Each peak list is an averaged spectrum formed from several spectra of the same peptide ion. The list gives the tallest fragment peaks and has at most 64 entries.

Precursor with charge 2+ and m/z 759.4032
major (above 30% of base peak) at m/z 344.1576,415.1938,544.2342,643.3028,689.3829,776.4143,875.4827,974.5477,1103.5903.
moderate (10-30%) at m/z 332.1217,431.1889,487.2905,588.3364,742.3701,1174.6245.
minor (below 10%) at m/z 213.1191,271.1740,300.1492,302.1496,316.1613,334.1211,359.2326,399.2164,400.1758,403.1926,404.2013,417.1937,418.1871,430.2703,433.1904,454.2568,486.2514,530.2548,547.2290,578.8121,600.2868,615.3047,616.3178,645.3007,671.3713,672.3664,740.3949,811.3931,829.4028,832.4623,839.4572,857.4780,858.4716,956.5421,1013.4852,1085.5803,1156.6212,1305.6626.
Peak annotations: 359.2326 = y3; 430.2703 = y4; 487.2905 = y5; 588.3364 = y6; 689.3829 = y7; 776.4143 = y8; 875.4827 = y9; 974.5477 = y10; 1103.5903 = y11; 1174.6245 = y12; 1305.6626 = y13; 213.1191 = b2; 344.1576 = b3; 415.1938 = b4; 544.2342 = b5; 643.3028 = b6; 742.3701 = b7; 829.4028 = b8; 271.1740 = y2-NH3; 671.3713 = y7-H2O; 857.4780 = y9-H2O; 956.5421 = y10-H2O; 1085.5803 = y11-H2O; 1156.6212 = y12-H2O; 578.8121 = y12-H2O++; 811.3931 = b8-H2O; 1013.4852 = b10-H2O; 316.1613 = a3; 615.3047 = a6; 300.1492 = int AEV; 302.1496 = int VMA; 332.1217 = int MAE; 399.2164 = int AEVV; 431.1889 = int VMAE; 616.3178 = a6 13C
Putative IDs:
#1 [Acetyl]-AVMAEVVSTTGAALR - 0.99
Formula: C64H112N18O22S
Calculated mass: 1516.7919 Da
Explained intensity: 93%
Bonds covered: 11 of 14

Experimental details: The sample comes from Zea mays. Ion dissociation was performed by CID.